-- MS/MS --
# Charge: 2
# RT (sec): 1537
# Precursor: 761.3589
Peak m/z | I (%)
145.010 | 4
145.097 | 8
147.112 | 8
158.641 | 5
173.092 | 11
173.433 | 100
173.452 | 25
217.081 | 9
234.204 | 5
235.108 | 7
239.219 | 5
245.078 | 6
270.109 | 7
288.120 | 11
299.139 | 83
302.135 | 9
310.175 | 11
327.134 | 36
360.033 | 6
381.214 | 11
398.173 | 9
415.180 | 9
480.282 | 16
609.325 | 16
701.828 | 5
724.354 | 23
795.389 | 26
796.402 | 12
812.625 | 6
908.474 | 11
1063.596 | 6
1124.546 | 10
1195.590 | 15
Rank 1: YYASEIAN[Deamidated]EVAYK [0.99]
Elemental formula: C70H100N14O24 | Precursor error: -0.2 ppm | Matched intensity: 61% | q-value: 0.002 | Protein's organism: Clostridioides difficile
Annotated peaks: y1+ at 147.112 | internal SE at 217.081 | internal YA at 235.108 | internal N[Deamidated]E at 245.078 | internal ASE-H2O at 270.109 | internal ASE at 288.120 | a2+ at 299.139 | y2+ at 310.175 | b2+ at 327.134 | y3+ at 381.214 | b3+ at 398.173 | internal AN[Deamidated]EV at 415.180 | y4+ at 480.282 | y5+ at 609.325 | y6+ at 724.354 | y7+ at 795.389 | y8+ at 908.474 | y10+ at 1124.546 | y11+ at 1195.590

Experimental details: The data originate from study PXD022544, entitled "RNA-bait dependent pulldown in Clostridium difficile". This one is from Clostridioides difficile 630. Sample conditions: strain: 630; material: cell lysate; extract: RNA-bait pull-down eluate (streptavidin beads). Enzyme: trypsin. Fragment spectra were generated by HCD and measured on Orbitrap Fusion.